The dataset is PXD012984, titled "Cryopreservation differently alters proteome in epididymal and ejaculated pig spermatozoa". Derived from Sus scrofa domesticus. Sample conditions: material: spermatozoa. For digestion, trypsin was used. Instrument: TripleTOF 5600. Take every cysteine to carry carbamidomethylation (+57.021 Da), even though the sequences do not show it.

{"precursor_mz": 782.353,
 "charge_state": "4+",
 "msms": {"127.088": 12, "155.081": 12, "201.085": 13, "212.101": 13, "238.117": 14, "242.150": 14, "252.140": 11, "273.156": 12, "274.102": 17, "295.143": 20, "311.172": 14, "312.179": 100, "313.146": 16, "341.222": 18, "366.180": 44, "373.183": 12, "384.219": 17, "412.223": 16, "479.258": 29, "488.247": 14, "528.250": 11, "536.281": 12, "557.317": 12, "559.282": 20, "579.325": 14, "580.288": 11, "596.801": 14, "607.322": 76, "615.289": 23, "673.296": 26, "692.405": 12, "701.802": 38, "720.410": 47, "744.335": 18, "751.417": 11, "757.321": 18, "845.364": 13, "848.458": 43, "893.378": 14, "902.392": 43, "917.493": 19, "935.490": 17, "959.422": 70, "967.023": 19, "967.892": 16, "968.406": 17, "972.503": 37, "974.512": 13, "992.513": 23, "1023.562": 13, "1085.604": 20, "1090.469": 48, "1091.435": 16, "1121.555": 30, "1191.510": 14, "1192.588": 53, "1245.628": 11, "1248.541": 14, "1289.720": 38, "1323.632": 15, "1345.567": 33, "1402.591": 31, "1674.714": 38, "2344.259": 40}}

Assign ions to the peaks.
- 312.179: y2
- 528.250: y4
- 615.289: y5
- 744.335: y6
- 845.364: y7
- 902.392: y8
- 959.422: y9
- 1090.469: y10
- 1191.510: y11
- 1248.541: y12
- 1345.567: y13
- 673.296: y13++
- 1402.591: y14
- 701.802: y14++
- 1674.714: y17
- 967.892: y19++
- 366.180: b3
- 479.258: b4
- 536.281: b5
- 607.322: b6
- 720.410: b7
- 848.458: b8
- 935.490: b9
- 992.513: b10
- 1121.555: b11
- 1192.588: b12
- 596.801: b12++
- 1323.632: b13
- 757.321: y15-NH3++
- 893.378: y18-H2O++
- 917.493: b9-H2O
- 974.512: b10-H2O
- 488.247: b10-NH3++
- 579.325: a6
- 692.405: a7
- 155.081: int GP
- 201.085: int EA
- 212.101: int GPG
- 242.150: int LQ
- 274.102: int SGE

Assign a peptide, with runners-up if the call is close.
DLHLGALQSGEAMEGSQGPGTMGGTESTDHR
ID confidence: near certain, 99%

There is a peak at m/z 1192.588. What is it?
m/z 1192.588 is due to b12, that is, the first 12 residues (DLHLGALQSGEA), charge 1+.

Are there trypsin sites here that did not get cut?
No site was missed.

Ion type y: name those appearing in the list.
y2, y4, y5, y6, y7, y8, y9, y10, y11, y12, y13, y14, y17 and y19.

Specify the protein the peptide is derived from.
IQ domain-containing protein N (A0A8D0XMN2), residues 1850 to 1880 (not unique: other genes encoding it, 9).